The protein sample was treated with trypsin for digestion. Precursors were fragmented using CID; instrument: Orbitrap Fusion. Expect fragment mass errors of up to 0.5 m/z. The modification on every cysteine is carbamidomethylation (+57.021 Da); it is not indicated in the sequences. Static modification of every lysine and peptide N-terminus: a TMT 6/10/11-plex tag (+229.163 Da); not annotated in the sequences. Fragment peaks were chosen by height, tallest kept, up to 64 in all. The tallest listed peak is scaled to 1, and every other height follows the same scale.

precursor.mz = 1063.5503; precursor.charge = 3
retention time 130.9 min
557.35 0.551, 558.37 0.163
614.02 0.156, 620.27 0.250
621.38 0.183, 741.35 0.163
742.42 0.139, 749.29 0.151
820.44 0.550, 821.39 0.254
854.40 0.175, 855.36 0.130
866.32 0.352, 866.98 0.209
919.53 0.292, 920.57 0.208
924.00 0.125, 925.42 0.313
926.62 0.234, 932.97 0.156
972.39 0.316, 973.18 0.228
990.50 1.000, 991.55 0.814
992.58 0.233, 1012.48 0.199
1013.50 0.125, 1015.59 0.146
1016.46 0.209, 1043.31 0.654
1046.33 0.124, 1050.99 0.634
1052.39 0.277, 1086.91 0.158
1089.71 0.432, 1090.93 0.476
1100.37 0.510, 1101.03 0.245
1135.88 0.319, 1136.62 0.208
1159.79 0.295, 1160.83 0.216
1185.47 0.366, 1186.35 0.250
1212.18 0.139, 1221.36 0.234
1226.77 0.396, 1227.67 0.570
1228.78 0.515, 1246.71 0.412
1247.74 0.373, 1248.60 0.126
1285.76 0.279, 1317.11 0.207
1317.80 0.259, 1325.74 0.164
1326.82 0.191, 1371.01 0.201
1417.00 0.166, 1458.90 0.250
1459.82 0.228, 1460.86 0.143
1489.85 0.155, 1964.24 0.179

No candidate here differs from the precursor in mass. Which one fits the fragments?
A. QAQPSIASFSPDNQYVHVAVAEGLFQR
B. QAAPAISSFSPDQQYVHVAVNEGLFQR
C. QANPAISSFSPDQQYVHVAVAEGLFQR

Selected: A, QAQPSIASFSPDNQYVHVAVAEGLFQR.

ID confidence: firm
Identified fragments: 557.35 [b3]; 558.37 [b3 M+1]; 614.02 [y11^2+]; 620.27 [y5]; 741.35 [b5]; 749.29 [y6]; 820.44 [y7]; 821.39 [y7 M+1]; 854.40 [b6]; 866.32 [y15^2+]; 919.53 [y8]; 920.57 [y8 M+1]; 925.42 [b7]; 926.62 [b7 M+1]; 972.39 [y17^2+]; 990.50 [y9]; 1012.48 [b8]; 1013.50 [b8 M+1]; 1015.59 [y18^2+]; 1050.99 [b17^2+]; 1089.71 [y10]; 1100.37 [b18^2+]; 1135.88 [b19^2+]; 1185.47 [b20^2+]; 1226.77 [y11]; 1246.71 [b10]; 1247.74 [b10 M+1]; 1317.11 [y24^2+]; 1325.74 [y12]; 1326.82 [b11-NH3]; 1458.90 [b12]; 1459.82 [b12 M+1]